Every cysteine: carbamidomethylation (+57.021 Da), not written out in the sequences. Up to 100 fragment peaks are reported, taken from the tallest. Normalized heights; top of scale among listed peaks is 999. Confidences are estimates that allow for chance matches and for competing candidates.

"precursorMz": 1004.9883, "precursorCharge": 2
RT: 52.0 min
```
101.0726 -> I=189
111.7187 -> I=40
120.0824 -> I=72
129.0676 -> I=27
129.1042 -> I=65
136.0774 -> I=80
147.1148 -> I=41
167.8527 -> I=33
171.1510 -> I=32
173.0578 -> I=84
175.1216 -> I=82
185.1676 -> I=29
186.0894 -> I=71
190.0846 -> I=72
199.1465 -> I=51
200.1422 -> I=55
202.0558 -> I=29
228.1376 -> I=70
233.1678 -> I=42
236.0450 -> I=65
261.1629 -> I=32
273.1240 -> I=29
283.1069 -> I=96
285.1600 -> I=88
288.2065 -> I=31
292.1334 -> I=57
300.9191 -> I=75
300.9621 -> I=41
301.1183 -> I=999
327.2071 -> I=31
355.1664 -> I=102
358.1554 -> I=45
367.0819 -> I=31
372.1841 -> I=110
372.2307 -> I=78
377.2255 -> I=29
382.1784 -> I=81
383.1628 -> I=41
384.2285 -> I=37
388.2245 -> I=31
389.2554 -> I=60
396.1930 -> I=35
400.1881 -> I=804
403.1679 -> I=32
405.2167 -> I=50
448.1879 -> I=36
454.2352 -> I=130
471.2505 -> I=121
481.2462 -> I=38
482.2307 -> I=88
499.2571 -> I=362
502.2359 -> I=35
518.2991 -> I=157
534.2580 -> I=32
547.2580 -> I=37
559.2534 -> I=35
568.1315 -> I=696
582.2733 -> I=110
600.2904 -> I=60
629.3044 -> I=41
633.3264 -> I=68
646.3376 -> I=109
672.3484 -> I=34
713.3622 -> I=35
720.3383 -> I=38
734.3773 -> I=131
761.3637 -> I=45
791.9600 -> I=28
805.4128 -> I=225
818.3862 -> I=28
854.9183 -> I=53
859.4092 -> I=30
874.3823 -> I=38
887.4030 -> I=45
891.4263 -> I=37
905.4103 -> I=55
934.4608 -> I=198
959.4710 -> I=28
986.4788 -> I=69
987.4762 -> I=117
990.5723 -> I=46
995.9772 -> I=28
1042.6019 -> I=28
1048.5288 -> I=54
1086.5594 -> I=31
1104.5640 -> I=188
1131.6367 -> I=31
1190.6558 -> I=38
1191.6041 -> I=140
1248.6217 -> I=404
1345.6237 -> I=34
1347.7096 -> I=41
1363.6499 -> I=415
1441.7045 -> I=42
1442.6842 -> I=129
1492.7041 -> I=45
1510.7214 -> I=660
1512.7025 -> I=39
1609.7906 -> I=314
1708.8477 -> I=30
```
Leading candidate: DGQVVFDGSVAEATDETLR 99%
Mods: none; Elemental formula: C84H133N23O34; Monoisotopic mass: 2007.9385 Da; Precursor error: +11.7 ppm; Cleavages seen: 16 of 18; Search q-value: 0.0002; From protein: Phosphonate ABC transporter ATP-binding protein (phnC, A0AAW9JV11); Stretches of unproven order: D1-G2, V10-A11
Fragment assignments:
301.1183,b3
400.1881,b4
1510.7214,y14
1363.6499,y13
1248.6217,y12
499.2571,b5
1609.7906,y15
805.4128,y7
934.4608,y8
101.0726,imm Q
1104.5640,y10
518.2991,y4
1191.6041,y11
734.3773,y6
283.1069,b3-H2O
285.1600,int(GQV)
482.2307,b5-NH3
173.0578,b2
175.1216,y1
382.1784,b4-H2O
372.2307,y3-NH3
120.0824,imm F
186.0894,int(GQ)
228.1376,int(QV)
986.4788,b10-H2O
633.3264,y5
389.2554,y3
905.4103,b9
200.1422,int(QV-CO)
199.1465,int(VV)
1492.7041,y14-H2O
887.4030,b9-H2O
629.3044,b6-NH3
383.1628,b4-NH3
481.2462,b5-H2O
384.2285,int(GQVV)
171.1510,int(VV-CO)
327.2071,int(QVV)
288.2065,y2
1086.5594,y10-H2O
1708.8477,y16
273.1240,a3
995.9772,precursor-H2O^2

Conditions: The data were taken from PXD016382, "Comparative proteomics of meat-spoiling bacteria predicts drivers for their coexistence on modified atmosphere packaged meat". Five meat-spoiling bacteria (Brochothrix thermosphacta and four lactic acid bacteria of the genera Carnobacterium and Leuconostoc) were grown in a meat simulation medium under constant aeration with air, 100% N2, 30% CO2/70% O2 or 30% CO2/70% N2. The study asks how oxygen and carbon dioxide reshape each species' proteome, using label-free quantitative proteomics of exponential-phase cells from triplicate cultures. Recorded for this sample: material: bacterial cells; medium: meat simulation medium; time: exponential growth phase. Peptides were produced with trypsin as the protease. Instrument: Q Exactive HF-X (fragmentation by HCD).